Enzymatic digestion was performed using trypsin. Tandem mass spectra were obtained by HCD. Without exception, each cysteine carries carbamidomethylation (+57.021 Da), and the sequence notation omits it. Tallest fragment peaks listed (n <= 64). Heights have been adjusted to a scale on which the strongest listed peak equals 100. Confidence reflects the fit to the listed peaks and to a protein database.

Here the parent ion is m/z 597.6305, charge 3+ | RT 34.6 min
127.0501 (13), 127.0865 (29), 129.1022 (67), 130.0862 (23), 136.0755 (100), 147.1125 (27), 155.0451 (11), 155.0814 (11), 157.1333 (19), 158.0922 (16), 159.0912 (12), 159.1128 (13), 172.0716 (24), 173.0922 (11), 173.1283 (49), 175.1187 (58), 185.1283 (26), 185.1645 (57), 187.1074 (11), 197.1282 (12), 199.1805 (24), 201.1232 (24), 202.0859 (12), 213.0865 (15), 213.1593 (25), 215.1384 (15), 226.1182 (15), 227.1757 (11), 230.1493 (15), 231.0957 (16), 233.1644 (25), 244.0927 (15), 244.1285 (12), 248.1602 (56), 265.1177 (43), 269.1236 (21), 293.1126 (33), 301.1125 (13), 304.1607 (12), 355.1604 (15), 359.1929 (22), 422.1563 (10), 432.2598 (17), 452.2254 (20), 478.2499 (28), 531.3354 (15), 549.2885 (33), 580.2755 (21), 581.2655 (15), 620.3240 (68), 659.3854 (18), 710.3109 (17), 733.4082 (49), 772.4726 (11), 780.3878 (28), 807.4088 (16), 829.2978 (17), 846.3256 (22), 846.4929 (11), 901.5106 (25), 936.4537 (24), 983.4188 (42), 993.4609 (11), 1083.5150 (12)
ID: K[+43.0058]NEGGSDDVIIAATETK, probability 0.80 or [+43.0058]-KNEGGSDDVIIAATETK, probability 0.05
Fragment matches (first sequence): y1 147.1125 | y2 248.1602 | y4 478.2499 | y5 549.2885 | y6 620.3240 | y7 733.4082 | y8 846.4929 | b8 846.3256 | y1-18 129.1022 | y1-17 130.0862 | y2-18 230.1493 | y3-18 359.1929 | b2-17 269.1236 | b8-17 829.2978 | int. AAT-18 226.1182 | int. EGG 244.0927 | int. AAT 244.1285 | int. NEG 301.1125